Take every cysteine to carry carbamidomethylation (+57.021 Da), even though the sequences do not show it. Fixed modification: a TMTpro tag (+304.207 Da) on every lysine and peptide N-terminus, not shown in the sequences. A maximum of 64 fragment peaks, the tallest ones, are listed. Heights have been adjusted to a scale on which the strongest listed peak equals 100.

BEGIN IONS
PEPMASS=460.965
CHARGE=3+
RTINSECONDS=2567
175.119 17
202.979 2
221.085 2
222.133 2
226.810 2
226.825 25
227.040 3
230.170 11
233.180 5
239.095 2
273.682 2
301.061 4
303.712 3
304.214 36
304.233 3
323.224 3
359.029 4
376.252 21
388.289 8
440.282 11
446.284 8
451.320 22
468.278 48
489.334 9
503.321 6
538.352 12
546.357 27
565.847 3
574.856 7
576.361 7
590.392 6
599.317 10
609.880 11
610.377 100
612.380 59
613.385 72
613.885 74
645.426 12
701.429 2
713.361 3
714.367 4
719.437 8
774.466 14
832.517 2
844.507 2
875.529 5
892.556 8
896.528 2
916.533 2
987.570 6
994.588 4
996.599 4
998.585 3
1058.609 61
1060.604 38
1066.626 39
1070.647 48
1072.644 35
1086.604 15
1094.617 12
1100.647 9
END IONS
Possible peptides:
  AIGVEKR: 0.50
  ALGVEKR: 0.50
I/L variants: identical fragment masses.
Precursor neutral mass: 1379.873 Da
Fragment ions (best match): 175.12 -> y1; 304.21 -> y2^2; 376.25 -> b1; 489.33 -> b2; 503.32 -> y6^2; 546.36 -> b3; 590.39 -> y2-NH3; 645.43 -> b4; 719.44 -> y3-NH3; 774.47 -> b5; 875.53 -> y5-NH3; 892.56 -> y5

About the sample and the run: Peptides were generated by digestion with trypsin. Recorded on Orbitrap Fusion Lumos.